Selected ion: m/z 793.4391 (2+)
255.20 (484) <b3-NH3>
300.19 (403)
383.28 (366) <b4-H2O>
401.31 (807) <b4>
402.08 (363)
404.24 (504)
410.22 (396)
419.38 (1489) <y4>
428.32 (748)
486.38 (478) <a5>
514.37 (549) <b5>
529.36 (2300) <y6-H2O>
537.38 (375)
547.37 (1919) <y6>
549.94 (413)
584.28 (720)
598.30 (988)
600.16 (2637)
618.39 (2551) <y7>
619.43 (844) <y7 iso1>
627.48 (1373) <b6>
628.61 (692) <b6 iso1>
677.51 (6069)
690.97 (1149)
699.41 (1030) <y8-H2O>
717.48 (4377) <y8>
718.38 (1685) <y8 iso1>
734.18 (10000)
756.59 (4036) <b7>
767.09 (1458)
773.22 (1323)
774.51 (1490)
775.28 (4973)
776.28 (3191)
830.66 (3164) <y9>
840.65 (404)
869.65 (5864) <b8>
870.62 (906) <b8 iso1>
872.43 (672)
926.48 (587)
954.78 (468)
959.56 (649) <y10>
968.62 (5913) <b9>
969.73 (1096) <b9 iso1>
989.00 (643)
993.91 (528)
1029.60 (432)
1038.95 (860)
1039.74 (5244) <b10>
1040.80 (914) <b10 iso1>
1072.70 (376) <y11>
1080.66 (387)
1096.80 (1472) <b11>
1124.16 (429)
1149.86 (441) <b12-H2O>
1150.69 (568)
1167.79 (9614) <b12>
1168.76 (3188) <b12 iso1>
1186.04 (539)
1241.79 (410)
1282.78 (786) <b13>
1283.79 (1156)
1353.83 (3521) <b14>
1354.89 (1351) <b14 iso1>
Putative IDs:
#1 ITGEILEIVAGADALT, probability 0.99
Formula: C70H120N16O25
Mass error: +1.6 ppm
Explained intensity: 61%
Precursor neutral mass: 1584.864 Da

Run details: The sample material stems from Populus tremula x Populus alba. Sample conditions: strain: INRA 717-1B4; material: leaf; extract: chitin bead affinity pull-down, SDS-PAGE gel slice in-gel tryptic digest. Digested with trypsin. The instrument used was LTQ Orbitrap Velos. Fragment masses are of low resolution, good to about 0.5 m/z.